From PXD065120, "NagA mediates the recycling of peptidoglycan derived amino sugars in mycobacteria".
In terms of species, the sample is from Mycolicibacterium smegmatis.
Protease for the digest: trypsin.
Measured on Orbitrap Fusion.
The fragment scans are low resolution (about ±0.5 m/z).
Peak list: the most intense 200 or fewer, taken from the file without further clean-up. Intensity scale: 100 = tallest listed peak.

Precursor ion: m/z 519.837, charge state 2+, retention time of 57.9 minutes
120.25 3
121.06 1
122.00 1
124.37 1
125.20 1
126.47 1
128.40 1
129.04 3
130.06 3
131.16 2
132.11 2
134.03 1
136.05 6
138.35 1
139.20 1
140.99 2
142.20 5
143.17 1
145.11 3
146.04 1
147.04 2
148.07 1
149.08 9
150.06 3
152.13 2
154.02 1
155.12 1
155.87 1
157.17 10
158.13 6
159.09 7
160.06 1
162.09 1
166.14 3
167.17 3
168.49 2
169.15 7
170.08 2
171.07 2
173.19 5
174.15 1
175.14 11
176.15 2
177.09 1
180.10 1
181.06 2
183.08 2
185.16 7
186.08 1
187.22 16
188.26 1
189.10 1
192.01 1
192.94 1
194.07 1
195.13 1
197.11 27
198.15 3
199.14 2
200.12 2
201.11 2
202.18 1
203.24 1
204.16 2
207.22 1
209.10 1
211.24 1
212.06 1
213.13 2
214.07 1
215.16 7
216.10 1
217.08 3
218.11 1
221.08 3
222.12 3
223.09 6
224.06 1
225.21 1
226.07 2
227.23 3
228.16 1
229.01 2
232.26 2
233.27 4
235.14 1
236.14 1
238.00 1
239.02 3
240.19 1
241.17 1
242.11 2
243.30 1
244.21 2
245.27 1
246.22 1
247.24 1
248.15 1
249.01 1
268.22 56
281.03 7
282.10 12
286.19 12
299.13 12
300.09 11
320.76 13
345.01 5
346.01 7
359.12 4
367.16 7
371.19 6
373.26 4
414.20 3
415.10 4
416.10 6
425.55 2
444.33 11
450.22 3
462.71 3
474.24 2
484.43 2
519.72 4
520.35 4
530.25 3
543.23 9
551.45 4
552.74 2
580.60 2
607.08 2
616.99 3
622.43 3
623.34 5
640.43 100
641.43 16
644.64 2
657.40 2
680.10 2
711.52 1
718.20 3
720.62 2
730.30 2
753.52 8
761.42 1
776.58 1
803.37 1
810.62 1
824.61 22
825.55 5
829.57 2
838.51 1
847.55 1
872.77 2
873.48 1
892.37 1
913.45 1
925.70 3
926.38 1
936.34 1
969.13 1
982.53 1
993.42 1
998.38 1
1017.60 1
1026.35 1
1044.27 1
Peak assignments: 157.17 -> y1-H2O; 175.14 -> y1; 187.22 -> a2; 197.11 -> b2-H2O; 215.16 -> b2; 268.22 -> b3-H2O; 286.19 -> b3; 320.76 -> y6(2+); 371.19 -> a4; 373.26 -> y3; 444.33 -> y4; 543.23 -> y5; 622.43 -> y6-H2O; 640.43 -> y6; 641.43 -> y6 isotope; 753.52 -> y7; 824.61 -> y8; 825.55 -> y8 isotope; 925.70 -> y9
Assignment: LTAIPVAVVR (0.99)
Chemical formula: C48H87N13O12
Calculated monoisotopic mass: 1037.6597 Da
Matched intensity: 51%
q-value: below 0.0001
Taxon: Mycolicibacterium smegmatis
Neutral mass: 1037.659 Da
Order not fixed by the main ion series: none